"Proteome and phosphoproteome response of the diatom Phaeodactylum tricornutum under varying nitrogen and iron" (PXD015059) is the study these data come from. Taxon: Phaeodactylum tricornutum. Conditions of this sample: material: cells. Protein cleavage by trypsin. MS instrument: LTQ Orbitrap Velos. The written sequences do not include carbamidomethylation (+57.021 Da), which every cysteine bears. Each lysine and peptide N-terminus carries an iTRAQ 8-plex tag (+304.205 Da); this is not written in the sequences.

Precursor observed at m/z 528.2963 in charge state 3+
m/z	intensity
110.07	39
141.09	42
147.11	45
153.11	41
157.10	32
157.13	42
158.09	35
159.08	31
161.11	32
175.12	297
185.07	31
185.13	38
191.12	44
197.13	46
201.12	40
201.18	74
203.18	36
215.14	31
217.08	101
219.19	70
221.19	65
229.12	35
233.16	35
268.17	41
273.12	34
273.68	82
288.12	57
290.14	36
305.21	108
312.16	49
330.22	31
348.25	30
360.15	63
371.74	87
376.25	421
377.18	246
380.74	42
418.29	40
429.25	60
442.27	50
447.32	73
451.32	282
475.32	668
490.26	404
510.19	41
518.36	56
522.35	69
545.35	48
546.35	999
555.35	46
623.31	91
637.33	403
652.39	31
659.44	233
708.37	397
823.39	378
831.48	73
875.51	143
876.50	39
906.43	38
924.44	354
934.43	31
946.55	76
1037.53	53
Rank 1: AVALTDAFLSDR, 0.99
PTMs: only the fixed ones; Molecular formula: C63[13C]7H115N18[15N]O22; Mass error: +0.1 ppm; Explained intensity: 74%; Bond coverage: 11 of 11; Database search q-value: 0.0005; Measured neutral mass: 1581.867 Da
Matched peaks:
110.07	39	unassigned
141.09	42	unassigned
147.11	45	unassigned
153.11	41	unassigned
157.10	32	unassigned
157.13	42	int. AL-CO
158.09	35	y1-NH3
159.08	31	unassigned
161.11	32	unassigned
175.12	297	y1
185.07	31	unassigned
185.13	38	int. AL
191.12	44	unassigned
197.13	46	int. LT-H2O
201.12	40	int. LS
201.18	74	unassigned
203.18	36	unassigned
215.14	31	int. LT
217.08	101	int. TD
219.19	70	unassigned
221.19	65	unassigned
229.12	35	unassigned
233.16	35	unassigned
268.17	41	unassigned
273.12	34	y2-NH3
273.68	82	unassigned
288.12	57	int. TDA
290.14	36	y2
305.21	108	unassigned
312.16	49	unassigned
330.22	31	unassigned
348.25	30	a1
360.15	63	y3-NH3
371.74	87	unassigned
376.25	421	b1
377.18	246	y3
380.74	42	unassigned
418.29	40	unassigned
429.25	60	unassigned
442.27	50	unassigned
447.32	73	a2
451.32	282	unassigned
475.32	668	b2
490.26	404	y4
510.19	41	unassigned
518.36	56	a3
522.35	69	unassigned
545.35	48	unassigned
546.35	999	b3
555.35	46	unassigned
623.31	91	unassigned
637.33	403	y5
652.39	31	unassigned
659.44	233	b4
708.37	397	y6
823.39	378	y7
831.48	73	unassigned
875.51	143	b6
876.50	39	unassigned
906.43	38	y8-H2O
924.44	354	y8
934.43	31	unassigned
946.55	76	b7
1037.53	53	y9